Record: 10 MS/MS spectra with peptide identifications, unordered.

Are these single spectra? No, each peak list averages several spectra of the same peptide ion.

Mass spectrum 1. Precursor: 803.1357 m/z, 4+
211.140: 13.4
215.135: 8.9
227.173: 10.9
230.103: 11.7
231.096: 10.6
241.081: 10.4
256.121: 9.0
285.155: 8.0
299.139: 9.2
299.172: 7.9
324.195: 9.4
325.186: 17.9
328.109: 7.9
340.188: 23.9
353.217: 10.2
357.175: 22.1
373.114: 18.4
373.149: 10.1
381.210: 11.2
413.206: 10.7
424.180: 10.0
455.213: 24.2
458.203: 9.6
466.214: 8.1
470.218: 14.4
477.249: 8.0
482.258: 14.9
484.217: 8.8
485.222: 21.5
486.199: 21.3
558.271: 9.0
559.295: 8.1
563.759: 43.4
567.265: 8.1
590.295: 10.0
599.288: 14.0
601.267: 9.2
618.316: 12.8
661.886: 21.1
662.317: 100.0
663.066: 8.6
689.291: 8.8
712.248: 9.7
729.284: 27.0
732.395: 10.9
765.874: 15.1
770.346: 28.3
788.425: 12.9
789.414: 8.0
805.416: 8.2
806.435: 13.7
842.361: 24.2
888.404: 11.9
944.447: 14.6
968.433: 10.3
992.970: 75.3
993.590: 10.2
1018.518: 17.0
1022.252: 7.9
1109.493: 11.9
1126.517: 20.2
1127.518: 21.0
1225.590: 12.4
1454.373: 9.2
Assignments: [(285.155, "internal LNG"), (325.186, "internal PNL"), (328.109, "internal DPD"), (340.188, "internal PLE"), (357.175, "b4"), (373.114, "internal PDC[Carbamidomethyl]"), (381.210, "y3"), (424.180, "internal PDPN"), (455.213, "internal PLED"), (482.258, "y4"), (486.199, "internal PDC[Carbamidomethyl]I"), (599.288, "internal PDC[Carbamidomethyl]IL"), (662.317, "y18³⁺"), (729.284, "b7"), (765.874, "y14²⁺"), (788.425, "y7-H2O"), (789.414, "y7-NH3"), (806.435, "y7"), (842.361, "b8"), (944.447, "y17²⁺"), (992.970, "y18²⁺"), (1018.518, "y9"), (1109.493, "b11-NH3"), (1126.517, "b11"), (1127.518, "b11 isotope"), (1225.590, "b12")]
Candidates, best first:
1) LGADPDC[Carbamidomethyl]ILNGVPLEDFGNGHPDPNLTYAK (high)
Modifications: carbamidomethylation on C7 | Order taken from the database: L1-D4, P5-C7, L9-G11, L14-D16, F17-H21, P22-D23, P24-L26, Y28-K30

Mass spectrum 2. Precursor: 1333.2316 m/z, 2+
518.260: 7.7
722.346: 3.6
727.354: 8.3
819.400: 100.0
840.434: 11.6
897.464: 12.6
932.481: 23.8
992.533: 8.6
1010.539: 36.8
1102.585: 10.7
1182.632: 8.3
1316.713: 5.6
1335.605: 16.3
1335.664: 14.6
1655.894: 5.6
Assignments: [(518.260, "y5"), (722.346, "y7"), (727.354, "b7"), (819.400, "y8"), (840.434, "b8"), (932.481, "y9"), (992.533, "b10-H2O"), (1010.539, "b10"), (1102.585, "y11"), (1182.632, "y23²⁺"), (1316.713, "y13"), (1655.894, "y16")]
Candidates, best first:
1) ISTPEAQLGLPELTLGIIPGFGGTQR (high)
Modifications: none | Order taken from the database: I1-T3, P4-Q7, G9-L10, P11-L13, T14-L15, G16-I17, G20-F21, G22-R26

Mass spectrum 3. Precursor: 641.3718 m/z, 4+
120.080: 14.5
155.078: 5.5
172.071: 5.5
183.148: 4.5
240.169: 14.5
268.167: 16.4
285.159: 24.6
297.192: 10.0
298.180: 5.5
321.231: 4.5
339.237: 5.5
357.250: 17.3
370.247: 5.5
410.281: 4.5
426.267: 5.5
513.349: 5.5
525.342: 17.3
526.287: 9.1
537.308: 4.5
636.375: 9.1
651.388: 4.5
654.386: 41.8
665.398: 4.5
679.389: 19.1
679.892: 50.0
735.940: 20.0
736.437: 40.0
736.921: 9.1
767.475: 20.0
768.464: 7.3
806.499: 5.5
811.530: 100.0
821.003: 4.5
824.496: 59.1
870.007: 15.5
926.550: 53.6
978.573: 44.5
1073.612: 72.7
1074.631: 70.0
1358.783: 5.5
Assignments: [(120.080, "Imm-F"), (268.167, "internal LGP"), (298.180, "internal PLS"), (321.231, "b3-H2O"), (339.237, "b3"), (357.250, "y3"), (426.267, "b4"), (513.349, "y4"), (525.342, "b5"), (526.287, "internal PLSVE"), (537.308, "y9²⁺"), (636.375, "b6-H2O"), (651.388, "y11²⁺"), (654.386, "b6"), (679.892, "y12²⁺"), (736.437, "y13²⁺"), (736.921, "b15-NH3²⁺"), (767.475, "b7"), (768.464, "b22³⁺"), (806.499, "b8-H2O"), (811.530, "y7"), (824.496, "b8"), (870.007, "y16²⁺"), (926.550, "y8"), (978.573, "b10"), (1073.612, "y9"), (1074.631, "b11-NH3"), (1358.783, "y12")]
Candidates, best first:
1) KPLSVELGPGILGN[Deamidated]IFDGIQRPLK (very high)
Modifications: deamidation on N14 | Source protein: V-type proton ATPase catalytic subunit A (P49087) | Species: Zea mays | Order taken from the database: K1-L3, P9-G10, N14-I15, G18-Q20, L23-K24

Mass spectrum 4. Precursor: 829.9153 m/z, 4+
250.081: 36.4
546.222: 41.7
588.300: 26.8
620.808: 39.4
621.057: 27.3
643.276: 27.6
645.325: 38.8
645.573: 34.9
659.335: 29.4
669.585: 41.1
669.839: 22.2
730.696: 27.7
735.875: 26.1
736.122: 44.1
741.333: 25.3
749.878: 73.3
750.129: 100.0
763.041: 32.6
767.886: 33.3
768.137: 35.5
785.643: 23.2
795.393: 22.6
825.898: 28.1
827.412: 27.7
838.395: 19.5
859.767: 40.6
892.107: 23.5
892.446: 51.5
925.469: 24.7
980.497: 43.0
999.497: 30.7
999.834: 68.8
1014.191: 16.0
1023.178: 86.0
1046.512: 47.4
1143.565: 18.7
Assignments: [(250.081, "y2"), (546.222, "y6"), (643.276, "y7"), (827.412, "b24³⁺"), (859.767, "b25³⁺"), (892.107, "b26³⁺"), (892.446, "b26³⁺ isotope"), (980.497, "b29³⁺"), (999.497, "b30³⁺"), (999.834, "b30³⁺ isotope"), (1023.178, "b31³⁺"), (1046.512, "b20²⁺"), (1143.565, "b22²⁺")]
Candidates, best first:
1) KKPQQLQGDSSGGLHGHAHQPPPPPPPPAGAAC[Carbamidomethyl] (high)
Modifications: carbamidomethylation on C33 | Order taken from the database: K1-Q20, P28-A29, A32-C33

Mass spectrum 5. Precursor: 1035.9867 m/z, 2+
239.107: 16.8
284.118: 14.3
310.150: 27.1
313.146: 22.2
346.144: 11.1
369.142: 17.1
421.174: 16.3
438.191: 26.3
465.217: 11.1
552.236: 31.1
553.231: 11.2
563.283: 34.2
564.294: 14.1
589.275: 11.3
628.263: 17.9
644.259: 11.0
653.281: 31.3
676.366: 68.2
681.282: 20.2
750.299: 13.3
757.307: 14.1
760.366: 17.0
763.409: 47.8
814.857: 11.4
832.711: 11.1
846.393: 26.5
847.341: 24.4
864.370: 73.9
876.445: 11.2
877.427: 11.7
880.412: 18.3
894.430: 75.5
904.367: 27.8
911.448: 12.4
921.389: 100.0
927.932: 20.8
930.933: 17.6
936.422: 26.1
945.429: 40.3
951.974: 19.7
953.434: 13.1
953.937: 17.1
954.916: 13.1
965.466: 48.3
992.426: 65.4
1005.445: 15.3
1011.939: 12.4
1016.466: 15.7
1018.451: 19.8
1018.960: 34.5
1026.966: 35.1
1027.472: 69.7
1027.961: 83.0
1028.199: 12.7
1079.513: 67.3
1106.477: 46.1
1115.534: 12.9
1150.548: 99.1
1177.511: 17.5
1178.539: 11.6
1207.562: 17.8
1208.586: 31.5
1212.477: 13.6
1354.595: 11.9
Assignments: [(239.107, "b2"), (310.150, "b3"), (313.146, "internal PNT"), (421.174, "y4-NH3"), (438.191, "y4"), (552.236, "y5"), (553.231, "y5 isotope"), (563.283, "b6"), (564.294, "b6 isotope"), (653.281, "y6"), (676.366, "b7"), (750.299, "y7-NH3"), (760.366, "b16²⁺"), (763.409, "b8"), (847.341, "y8-NH3"), (864.370, "y8"), (876.445, "b9-H2O"), (880.412, "b19-H2O²⁺"), (894.430, "b9"), (904.367, "y9-NH3"), (921.389, "y9"), (953.434, "b20²⁺"), (953.937, "b20²⁺ isotope"), (965.466, "b10"), (992.426, "y10"), (1026.966, "precursor-H2O²⁺"), (1027.472, "precursor-NH3²⁺"), (1027.961, "precursor-NH3²⁺ isotope"), (1079.513, "b11"), (1106.477, "y11"), (1150.548, "b12"), (1177.511, "y12"), (1207.562, "b13")]
Candidates, best first:
1) HTAPGVLSMANAGPNTNGSQF (very high)
Modifications: none | Order taken from the database: H1-T2, P4-V6, P14-N15, G18-Q20

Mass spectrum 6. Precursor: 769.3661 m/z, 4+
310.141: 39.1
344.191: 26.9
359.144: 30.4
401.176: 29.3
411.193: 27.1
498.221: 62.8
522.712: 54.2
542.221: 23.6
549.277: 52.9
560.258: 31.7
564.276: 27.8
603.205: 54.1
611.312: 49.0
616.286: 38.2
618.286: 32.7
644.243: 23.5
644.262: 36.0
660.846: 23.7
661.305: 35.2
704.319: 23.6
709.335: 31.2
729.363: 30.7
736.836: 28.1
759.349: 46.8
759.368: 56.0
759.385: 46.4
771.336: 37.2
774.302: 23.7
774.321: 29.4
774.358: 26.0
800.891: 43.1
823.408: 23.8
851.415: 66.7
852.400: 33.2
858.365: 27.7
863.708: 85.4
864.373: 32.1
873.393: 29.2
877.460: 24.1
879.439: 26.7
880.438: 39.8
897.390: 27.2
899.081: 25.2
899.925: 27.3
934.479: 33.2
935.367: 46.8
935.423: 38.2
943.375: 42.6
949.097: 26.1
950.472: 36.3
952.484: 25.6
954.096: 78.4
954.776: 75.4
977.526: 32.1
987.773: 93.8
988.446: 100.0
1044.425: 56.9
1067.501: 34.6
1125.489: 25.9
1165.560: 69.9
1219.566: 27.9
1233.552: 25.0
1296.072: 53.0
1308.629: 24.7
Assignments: [(310.141, "y3"), (411.193, "y4"), (498.221, "y5"), (522.712, "y10²⁺"), (611.312, "y6"), (771.336, "y7"), (863.708, "y24³⁺"), (879.439, "b16²⁺"), (897.390, "y25³⁺"), (943.375, "y9"), (954.096, "y27³⁺"), (987.773, "y28³⁺"), (1044.425, "y10")]
Candidates, best first:
1) ITGLTPGLHGFHLHEFGDTTN[Deamidated]GC[Carbamidomethyl]ISTGPH (high)
Modifications: deamidation on N21 and carbamidomethylation on C23 | Order taken from the database: G3-L4, P6-F16, G17-T19, N21-G22, G27-H29

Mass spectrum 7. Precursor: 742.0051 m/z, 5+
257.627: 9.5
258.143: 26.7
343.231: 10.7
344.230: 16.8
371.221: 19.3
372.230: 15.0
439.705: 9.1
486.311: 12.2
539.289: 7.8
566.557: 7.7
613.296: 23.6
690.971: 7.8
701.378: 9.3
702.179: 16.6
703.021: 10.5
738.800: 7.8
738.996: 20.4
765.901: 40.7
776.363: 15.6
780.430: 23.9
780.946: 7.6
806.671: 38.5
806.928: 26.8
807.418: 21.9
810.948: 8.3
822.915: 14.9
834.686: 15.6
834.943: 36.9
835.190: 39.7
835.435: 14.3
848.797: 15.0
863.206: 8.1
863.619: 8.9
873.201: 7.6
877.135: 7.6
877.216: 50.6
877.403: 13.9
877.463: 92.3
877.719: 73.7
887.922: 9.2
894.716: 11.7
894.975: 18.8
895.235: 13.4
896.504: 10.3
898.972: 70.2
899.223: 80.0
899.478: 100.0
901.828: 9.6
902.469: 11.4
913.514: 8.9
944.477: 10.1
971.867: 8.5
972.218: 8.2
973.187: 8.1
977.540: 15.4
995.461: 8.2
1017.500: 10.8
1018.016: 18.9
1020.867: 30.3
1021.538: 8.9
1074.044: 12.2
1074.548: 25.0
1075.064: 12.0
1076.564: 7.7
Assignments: [(258.143, "b3"), (343.231, "a4"), (371.221, "b4"), (613.296, "y5"), (765.901, "y13²⁺"), (776.363, "y6"), (780.430, "b14²⁺"), (822.915, "y14²⁺"), (848.797, "b22³⁺"), (877.403, "y7"), (977.540, "b26³⁺"), (1017.500, "y17²⁺"), (1018.016, "y17²⁺ isotope"), (1074.044, "y18²⁺"), (1074.548, "y18²⁺ isotope"), (1075.064, "y18²⁺ 2nd isotope")]
Candidates, best first:
1) ISGLIYEETRGVLKIFLENVIRDAVTYTEHAR (high)
Modifications: none | Source protein: Histone H4 (H4C7, P62787) | Species: Zea mays | Order taken from the database: I1-G3, I5-K14, F16-E18, V20-R22, D23-V25, T28-R32

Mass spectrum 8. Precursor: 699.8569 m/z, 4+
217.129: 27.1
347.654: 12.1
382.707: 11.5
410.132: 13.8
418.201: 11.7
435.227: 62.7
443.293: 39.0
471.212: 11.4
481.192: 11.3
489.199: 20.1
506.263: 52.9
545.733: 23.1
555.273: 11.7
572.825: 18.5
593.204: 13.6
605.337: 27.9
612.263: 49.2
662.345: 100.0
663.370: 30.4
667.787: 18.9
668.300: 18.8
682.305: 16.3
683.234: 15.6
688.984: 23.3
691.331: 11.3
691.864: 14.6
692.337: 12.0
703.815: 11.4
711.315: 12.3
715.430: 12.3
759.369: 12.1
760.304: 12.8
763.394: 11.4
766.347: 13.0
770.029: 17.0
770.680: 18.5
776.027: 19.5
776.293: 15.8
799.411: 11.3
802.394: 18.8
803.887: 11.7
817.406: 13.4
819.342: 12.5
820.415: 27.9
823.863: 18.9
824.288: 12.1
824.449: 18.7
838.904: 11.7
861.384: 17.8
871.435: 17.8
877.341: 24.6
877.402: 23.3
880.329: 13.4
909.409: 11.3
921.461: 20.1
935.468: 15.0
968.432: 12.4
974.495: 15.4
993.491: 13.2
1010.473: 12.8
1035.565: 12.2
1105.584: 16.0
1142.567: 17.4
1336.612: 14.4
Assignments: [(418.201, "y3-NH3"), (435.227, "y3"), (506.263, "y4"), (662.345, "y6"), (763.394, "y7"), (776.027, "y22³⁺"), (820.415, "y8"), (921.461, "y9"), (935.468, "y18²⁺"), (974.495, "y10-H2O"), (1105.584, "y11")]
Candidates, best first:
1) IMLLPEDDPNATHIMIATGTGVAPYR (high)
Modifications: none | Order taken from the database: I1-L4, P5-D8, P9-M15, I16-A17, G21-V22, P24-R26

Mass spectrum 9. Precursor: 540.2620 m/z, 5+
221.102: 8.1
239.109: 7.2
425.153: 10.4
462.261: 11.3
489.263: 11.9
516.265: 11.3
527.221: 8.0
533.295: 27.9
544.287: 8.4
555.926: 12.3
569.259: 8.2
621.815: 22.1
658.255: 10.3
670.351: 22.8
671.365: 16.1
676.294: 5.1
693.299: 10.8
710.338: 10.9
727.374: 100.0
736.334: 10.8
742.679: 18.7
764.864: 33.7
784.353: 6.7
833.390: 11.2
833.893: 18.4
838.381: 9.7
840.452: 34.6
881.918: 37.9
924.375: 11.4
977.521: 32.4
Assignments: [(462.261, "y4"), (489.263, "y9²⁺"), (516.265, "y5-NH3"), (533.295, "y5"), (544.287, "y10-H2O²⁺"), (555.926, "y16³⁺"), (621.815, "y11²⁺"), (670.351, "y6"), (671.365, "y6 isotope"), (710.338, "y7-NH3"), (727.374, "y7"), (736.334, "y14²⁺"), (764.864, "y15²⁺"), (833.390, "y16²⁺"), (833.893, "y16²⁺ isotope"), (840.452, "y8"), (881.918, "y17²⁺"), (977.521, "y9")]
Candidates, best first:
1) GVAMNPVEHPHGGGN[Deamidated]HQHIGHASTVR (high)
2) GVAMNPVEHPHGGGNHQ[Deamidated]HIGHASTVR (very low)
Too few site-determining ions to place the modification firmly.
Modifications: deamidation on N15 | Order taken from the database: G1-H9, G13-N15, H16-Q17, S23-R26

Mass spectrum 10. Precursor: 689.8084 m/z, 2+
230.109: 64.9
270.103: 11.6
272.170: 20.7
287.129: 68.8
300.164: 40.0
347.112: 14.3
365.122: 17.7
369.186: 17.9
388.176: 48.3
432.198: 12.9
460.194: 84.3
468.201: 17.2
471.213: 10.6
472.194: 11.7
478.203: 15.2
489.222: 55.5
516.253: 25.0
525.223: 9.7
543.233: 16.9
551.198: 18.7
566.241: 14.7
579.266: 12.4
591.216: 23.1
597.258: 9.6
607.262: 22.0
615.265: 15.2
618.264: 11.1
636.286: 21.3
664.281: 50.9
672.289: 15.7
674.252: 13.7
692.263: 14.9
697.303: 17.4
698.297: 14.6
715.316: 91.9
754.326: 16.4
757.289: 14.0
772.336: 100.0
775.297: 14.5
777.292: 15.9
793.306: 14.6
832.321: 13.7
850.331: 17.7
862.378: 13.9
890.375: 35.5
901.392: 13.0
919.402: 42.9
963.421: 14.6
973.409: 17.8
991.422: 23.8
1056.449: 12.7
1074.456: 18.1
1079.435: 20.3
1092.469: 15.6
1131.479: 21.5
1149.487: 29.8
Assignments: [(230.109, "y2"), (270.103, "y3-NH3"), (272.170, "a2"), (287.129, "y3"), (300.164, "b2"), (347.112, "internal WC[Carbamidomethyl]"), (365.122, "internal C[Carbamidomethyl]FG"), (388.176, "y4"), (432.198, "a3"), (460.194, "b3"), (471.213, "y5-H2O"), (472.194, "y5-NH3"), (489.222, "y5"), (551.198, "internal WC[Carbamidomethyl]FG"), (579.266, "a4"), (607.262, "b4"), (618.264, "y6"), (636.286, "a5"), (664.281, "b5"), (697.303, "y7-H2O"), (698.297, "y7-NH3"), (715.316, "y7"), (754.326, "y8-H2O"), (772.336, "y8"), (862.378, "a7"), (890.375, "b7"), (901.392, "y9-H2O"), (919.402, "y9"), (963.421, "a8"), (973.409, "b8-H2O"), (991.422, "b8"), (1074.456, "b9-H2O"), (1079.435, "y10"), (1092.469, "b9"), (1131.479, "b10-H2O"), (1149.487, "b10")]
Candidates, best first:
1) IWC[Carbamidomethyl]FGPETTGPN (very high)
Modifications: carbamidomethylation on C3 | Order taken from the database: I1-W2, P11-N12

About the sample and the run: Sample species: Zea mays. Fragmented by CID.